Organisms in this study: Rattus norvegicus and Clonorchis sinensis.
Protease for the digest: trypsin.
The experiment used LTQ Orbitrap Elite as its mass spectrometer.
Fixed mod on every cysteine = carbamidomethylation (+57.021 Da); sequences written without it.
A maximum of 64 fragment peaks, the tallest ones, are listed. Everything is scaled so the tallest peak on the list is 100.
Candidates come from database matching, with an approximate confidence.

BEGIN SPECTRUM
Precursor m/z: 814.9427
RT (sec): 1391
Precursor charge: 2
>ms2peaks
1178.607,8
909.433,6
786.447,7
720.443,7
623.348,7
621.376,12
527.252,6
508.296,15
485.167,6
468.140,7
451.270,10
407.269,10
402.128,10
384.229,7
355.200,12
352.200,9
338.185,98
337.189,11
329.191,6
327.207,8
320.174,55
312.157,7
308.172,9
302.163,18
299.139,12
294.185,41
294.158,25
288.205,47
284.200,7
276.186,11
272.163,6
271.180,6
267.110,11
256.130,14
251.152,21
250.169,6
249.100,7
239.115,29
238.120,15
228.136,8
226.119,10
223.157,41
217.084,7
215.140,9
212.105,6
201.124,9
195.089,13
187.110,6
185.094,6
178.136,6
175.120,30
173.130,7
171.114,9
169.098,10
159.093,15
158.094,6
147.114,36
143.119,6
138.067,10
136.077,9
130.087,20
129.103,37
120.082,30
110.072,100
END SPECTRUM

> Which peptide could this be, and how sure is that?
VTHIGLVNGDDTLFK
Reliability: 99%

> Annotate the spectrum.
immonium H	110.072
immonium F	120.082
y1-H2O	129.103
y1-NH3	130.087
internal IG-CO	143.119
y1	147.114
internal IG	171.114
a2	173.130
b2	201.124
internal TL	215.140
internal DT	217.084
internal HI-CO	223.157
internal TH	239.115
internal HI	251.152
internal IGL	284.200
y2	294.185
internal HIG	308.172
b3-H2O	320.174
internal LVN	327.207
b3	338.185
internal THI	352.200
internal GLVN	384.229
internal NGDD	402.128
y3	407.269
b4	451.270
b5	508.296
b6	621.376
y5	623.348
b7	720.443
y8	909.433
y11	1178.607